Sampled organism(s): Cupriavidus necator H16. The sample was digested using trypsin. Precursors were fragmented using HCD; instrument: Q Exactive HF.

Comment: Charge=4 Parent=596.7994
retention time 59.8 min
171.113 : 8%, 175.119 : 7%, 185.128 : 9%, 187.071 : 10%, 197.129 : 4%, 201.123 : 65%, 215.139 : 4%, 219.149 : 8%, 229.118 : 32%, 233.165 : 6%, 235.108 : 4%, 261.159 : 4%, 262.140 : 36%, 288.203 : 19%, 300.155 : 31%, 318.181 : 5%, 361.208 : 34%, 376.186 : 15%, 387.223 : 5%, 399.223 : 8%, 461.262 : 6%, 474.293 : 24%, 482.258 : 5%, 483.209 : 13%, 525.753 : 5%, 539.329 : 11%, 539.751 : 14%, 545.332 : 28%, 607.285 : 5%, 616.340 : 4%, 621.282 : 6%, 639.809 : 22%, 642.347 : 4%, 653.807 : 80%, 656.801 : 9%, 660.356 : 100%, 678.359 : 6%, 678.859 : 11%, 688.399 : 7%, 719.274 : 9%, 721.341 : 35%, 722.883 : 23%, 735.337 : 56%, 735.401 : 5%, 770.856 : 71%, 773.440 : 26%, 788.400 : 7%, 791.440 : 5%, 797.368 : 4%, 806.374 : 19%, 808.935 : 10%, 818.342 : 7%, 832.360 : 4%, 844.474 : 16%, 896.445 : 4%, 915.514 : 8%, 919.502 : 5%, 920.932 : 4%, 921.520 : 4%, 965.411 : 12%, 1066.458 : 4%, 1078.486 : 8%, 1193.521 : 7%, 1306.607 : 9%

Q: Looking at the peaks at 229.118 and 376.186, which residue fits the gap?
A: Subtraction gives 147.068, which matches the residue mass of phenylalanine (F) (147.068).

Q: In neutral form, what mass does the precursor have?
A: 2383.168 Da, i.e. (m/z − 1.00728) × 4.

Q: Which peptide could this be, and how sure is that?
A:
#1 DIFVEAHHEDLYAAIDALVDK (confidence 99%)

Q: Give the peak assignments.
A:
185.128  internal AI
187.071  internal DA
201.123  a2
229.118  b2
233.165  internal IF-CO
235.108  internal YA
261.159  internal IF
262.140  y2
300.155  internal VEA
361.208  y3
376.186  b3
387.223  y7++
399.223  internal DALV
474.293  y4
539.751  b9++
545.332  y5
642.347  y6-H2O
653.807  b11++
660.356  y6
735.337  b12++
770.856  b13++
773.440  y7
797.368  b14-H2O++
806.374  b14++
844.474  y8
915.514  y9
1078.486  b9
1193.521  b10
1306.607  b11